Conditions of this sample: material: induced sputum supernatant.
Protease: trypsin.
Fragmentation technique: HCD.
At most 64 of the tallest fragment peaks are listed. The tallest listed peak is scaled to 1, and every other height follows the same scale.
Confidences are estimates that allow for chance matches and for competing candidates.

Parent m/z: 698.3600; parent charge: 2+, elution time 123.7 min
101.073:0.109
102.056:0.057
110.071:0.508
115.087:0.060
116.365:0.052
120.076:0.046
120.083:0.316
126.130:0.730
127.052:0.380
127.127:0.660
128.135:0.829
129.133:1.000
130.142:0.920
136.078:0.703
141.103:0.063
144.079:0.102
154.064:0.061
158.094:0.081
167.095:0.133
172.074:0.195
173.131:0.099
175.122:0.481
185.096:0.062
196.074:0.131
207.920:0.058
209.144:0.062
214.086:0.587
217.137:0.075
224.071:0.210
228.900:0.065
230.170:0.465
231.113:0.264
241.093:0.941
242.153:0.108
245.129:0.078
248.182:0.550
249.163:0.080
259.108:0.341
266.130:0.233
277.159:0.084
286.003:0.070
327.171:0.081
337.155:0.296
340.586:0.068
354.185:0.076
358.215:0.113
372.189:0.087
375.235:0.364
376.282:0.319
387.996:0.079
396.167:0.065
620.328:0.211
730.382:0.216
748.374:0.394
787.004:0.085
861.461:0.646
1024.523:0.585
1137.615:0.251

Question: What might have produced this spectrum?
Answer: {"(carb)-NTLYLQMNSLR": "99%"}

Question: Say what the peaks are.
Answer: 175.122 (y1), 375.235 (y3), 620.328 (y5), 748.374 (y6), 861.461 (y7), 1024.523 (y8), 1137.615 (y9), 259.108 (b2), 372.189 (b3), 158.094 (y1-NH3), 358.215 (y3-NH3), 241.093 (b2-H2O), 231.113 (a2), 101.073 (immonium Q), 136.078 (immonium Y)

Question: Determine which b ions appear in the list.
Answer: b2 and b3.

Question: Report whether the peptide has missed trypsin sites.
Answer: No, none.